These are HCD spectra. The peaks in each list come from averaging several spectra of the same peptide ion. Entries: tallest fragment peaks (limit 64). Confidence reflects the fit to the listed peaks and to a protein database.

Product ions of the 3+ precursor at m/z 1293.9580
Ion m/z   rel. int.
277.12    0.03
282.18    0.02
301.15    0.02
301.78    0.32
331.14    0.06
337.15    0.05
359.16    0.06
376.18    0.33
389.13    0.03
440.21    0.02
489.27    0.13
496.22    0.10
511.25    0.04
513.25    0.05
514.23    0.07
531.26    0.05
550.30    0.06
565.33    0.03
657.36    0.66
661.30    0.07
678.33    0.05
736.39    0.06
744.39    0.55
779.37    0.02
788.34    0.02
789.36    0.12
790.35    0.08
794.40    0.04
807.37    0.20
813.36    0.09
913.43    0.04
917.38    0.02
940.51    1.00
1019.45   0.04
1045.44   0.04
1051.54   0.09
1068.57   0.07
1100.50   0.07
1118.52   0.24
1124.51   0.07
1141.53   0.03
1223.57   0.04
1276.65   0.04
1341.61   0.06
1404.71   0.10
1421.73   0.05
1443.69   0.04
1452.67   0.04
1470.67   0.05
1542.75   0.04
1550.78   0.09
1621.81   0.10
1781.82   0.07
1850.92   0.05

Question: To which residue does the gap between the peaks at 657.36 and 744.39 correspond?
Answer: The gap amounts to 87.03; the matching residue is serine (S) at residue mass 87.03.

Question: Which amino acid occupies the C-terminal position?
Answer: The residue is lysine (K).

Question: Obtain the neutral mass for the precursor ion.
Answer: The m/z less the proton mass (1.00728), all multiplied by 3, is 3878.852 Da.

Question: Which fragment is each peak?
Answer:
- 376.18: y3 +NDK
- 489.27: y4 +I
- 657.36: y6 +PA
- 744.39: y7 +S
- 940.51: y9 +PV
- 1068.57: y10 +Q
- 1421.73: y13 +QPQ
- 1550.78: y14 +E
- 1621.81: y15 +A
- 1850.92: y17 +TQ
- 331.14: b3 +QMA
- 531.26: b5 +SL
- 678.33: b6 +F
- 807.37: b7 +E
- 1019.45: b9 +PD
- 1118.52: b10 +V
- 1443.69: b13 +PEV
- 1542.75: b14 +V
- 359.16: y3-NH3
- 1051.54: y10-NH3
- 1276.65: y12-NH3
- 1404.71: y13-NH3
- 513.25: b5-H2O
- 514.23: b5-NH3
- 661.30: b6-NH3
- 789.36: b7-H2O
- 790.35: b7-NH3
- 1100.50: b10-H2O
- 779.37: a7
- 277.12: internal-FE
- 282.18: internal-PAI
- 301.15: internal-TQA
- 389.13: internal-SGED
- 511.25: internal-PAIND
- 550.30: internal-PQQPV
- 565.33: internal-PVSPAI

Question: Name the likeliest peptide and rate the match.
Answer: QMASLFEPDVPEVVSGEDVTQAEQPQQPVSPAINDK
P(correct): 99%

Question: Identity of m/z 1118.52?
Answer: Ion b10 is the peak at m/z 1118.52: the first 10 residues (QMASLFEPDV), charge 1+.

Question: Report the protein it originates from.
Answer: Coupling protein TraD (traD, P09130), residues 598 to 633.

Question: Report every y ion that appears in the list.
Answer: y3, y4, y6, y7, y9, y10, y13, y14, y15 and y17.

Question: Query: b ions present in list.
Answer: b3, b5, b6, b7, b9, b10, b13 and b14.